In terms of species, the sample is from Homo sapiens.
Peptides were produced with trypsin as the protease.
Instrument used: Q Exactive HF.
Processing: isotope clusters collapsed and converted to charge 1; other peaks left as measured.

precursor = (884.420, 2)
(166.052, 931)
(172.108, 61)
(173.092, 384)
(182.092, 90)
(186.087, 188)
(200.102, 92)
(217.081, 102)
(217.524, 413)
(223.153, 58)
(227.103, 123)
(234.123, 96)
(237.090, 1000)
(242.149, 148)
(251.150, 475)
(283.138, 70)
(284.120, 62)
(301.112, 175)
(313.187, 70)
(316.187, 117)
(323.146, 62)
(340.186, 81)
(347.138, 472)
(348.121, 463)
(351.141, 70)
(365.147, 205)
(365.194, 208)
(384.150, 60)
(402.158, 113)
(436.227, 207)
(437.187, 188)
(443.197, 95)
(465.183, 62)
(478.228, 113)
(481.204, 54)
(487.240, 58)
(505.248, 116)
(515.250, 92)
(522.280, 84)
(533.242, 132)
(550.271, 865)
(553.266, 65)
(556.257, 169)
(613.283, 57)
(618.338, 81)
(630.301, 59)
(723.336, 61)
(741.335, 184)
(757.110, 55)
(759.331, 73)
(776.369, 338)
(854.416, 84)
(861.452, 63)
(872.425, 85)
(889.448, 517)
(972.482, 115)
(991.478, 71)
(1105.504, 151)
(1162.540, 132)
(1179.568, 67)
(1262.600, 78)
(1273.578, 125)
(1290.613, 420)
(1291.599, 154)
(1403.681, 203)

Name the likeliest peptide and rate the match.
IHNANPELTDGQIQAM(+15.99)
ID confidence: 0.99

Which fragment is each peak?
166.052 y1, 172.108 internal QA-CO, 173.092 y2-CH4SO, 186.087 internal NA, 200.102 internal QA, 217.081 internal TD, 223.153 a2, 227.103 internal PE, 237.090 y2, 242.149 internal QI, 251.150 b2, 283.138 internal ANP, 301.112 internal DGQ, 313.187 internal IQA, 323.146 internal HNA, 340.186 internal PEL, 347.138 y3-H2O, 348.121 y3-NH3, 365.147 y3, 365.194 b3, 402.158 internal TDGQ, 436.227 b4, 437.187 internal HNAN, 478.228 y4, 487.240 b9-NH3^2, 533.242 b5-NH3, 550.271 b5, 553.266 b10^2, 556.257 internal PELTD, 613.283 internal PELTDG, 630.301 b6-NH3, 759.331 b7-NH3, 776.369 b7, 861.452 a8, 872.425 b8-NH3, 889.448 b8, 972.482 b9-H2O, 1162.540 b11, 1262.600 a12, 1273.578 b12-NH3, 1290.613 b12, 1403.681 b13

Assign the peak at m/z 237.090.
m/z 237.090 represents y2, namely the last 2 residues (AM), charge 1+.

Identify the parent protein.
Acetyl-CoA carboxylase 1 (ACACA, Q13085), residues 2232 to 2247.

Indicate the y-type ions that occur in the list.
y1, y2, y3 and y4.

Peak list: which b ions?
b2, b3, b4, b5, b7, b8, b10, b11, b12 and b13.